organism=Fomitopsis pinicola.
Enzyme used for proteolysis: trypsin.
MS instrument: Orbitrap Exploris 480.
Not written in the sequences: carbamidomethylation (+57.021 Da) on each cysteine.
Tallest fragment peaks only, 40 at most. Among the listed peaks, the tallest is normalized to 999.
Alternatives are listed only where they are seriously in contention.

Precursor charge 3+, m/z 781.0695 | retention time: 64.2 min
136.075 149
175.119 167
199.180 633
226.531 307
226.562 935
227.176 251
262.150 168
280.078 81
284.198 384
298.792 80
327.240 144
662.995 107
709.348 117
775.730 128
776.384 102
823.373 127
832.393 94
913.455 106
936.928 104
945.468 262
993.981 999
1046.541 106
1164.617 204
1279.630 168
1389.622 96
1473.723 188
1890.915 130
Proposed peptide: LIGAPPGYVGHDQGGQLTEYIR
Match confidence: strong, 90%
PTMs: none
Calculated monoisotopic mass: 2340.1862 Da
Precursor mass error: +0.2 ppm
Neutral mass: 2340.187 Da
Order not fixed by the main ion series: P6-V9, G10-H11, Q13-E19, Y20-I21
Ion assignments:
136.08 → imm. Y
175.12 → y1
199.18 → a2
227.18 → b2
284.20 → b3
945.47 → y17^2+
993.98 → y18^2+
1164.62 → y10
1279.63 → y11
1473.72 → y13
1890.92 → b19